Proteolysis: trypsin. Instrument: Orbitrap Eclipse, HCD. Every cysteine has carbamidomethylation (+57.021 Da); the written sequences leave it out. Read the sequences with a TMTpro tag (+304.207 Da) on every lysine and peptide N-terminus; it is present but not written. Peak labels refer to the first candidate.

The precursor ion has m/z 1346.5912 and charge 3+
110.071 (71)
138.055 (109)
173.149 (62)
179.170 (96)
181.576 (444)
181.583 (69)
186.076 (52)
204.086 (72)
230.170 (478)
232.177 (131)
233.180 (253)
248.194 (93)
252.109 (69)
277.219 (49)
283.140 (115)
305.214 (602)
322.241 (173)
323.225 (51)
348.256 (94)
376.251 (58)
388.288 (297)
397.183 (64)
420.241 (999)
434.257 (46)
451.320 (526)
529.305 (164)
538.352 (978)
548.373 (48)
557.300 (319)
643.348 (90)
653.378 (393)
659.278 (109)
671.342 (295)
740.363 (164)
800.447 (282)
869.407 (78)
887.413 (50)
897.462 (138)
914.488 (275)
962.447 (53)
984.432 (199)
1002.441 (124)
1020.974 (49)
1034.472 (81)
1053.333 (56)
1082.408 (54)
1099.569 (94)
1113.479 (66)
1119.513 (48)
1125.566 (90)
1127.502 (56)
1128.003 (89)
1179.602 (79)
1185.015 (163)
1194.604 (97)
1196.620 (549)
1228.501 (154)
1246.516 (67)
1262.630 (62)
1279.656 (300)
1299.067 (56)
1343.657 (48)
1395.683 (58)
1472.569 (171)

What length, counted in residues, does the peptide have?
26 residues long.

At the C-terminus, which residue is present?
K (lysine).

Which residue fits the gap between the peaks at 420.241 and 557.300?
Taking the difference yields 137.059, in agreement with histidine (H), residue mass 137.059.

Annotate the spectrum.
451.32 y_1+, 538.35 y_2+, 653.38 y_3+, 800.45 y_4+, 914.49 y_5+, 1099.57 y_7+, 1196.62 y_8+, 1343.66 y_9+, 420.24 b_1+, 557.30 b_2+, 671.34 b_3+, 1082.41 b_6+, 897.46 y_5-NH3+, 1179.60 y_8-NH3+, 1279.66 y_9-CH4SO+, 740.36 b_4-H3PO4+, 869.41 b_5-H3PO4+, 984.43 b_6-H3PO4+, 1113.48 b_7-H3PO4+, 1228.50 b_8-H3PO4+, 1472.57 b_10-H3PO4+, 1034.47 b_12-H3PO4++, 1127.50 b_14-H3PO4++, 1185.02 b_15-H3PO4++, 1299.07 b_17-H3PO4++, 529.31 a_2+, 643.35 a_3+, 252.11 internal-HN, 283.14 internal-PGQ, 397.18 internal-PGQN, 659.28 internal-PGQNFD, 110.07 imm(H), 305.21 cleaved tag, 1128.00 b_14-H3PO4++ isotope

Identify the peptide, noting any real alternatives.
DHNS(+79.97)EDEDEDKYADDIDM(+15.99)PGQNFDSK (99%)

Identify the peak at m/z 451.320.
The m/z 451.320 peak is y_1+, meaning the last residue (K), charge 1+.

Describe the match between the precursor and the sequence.
Since the calculated m/z is 1346.5945, the error works out to -2.4 ppm.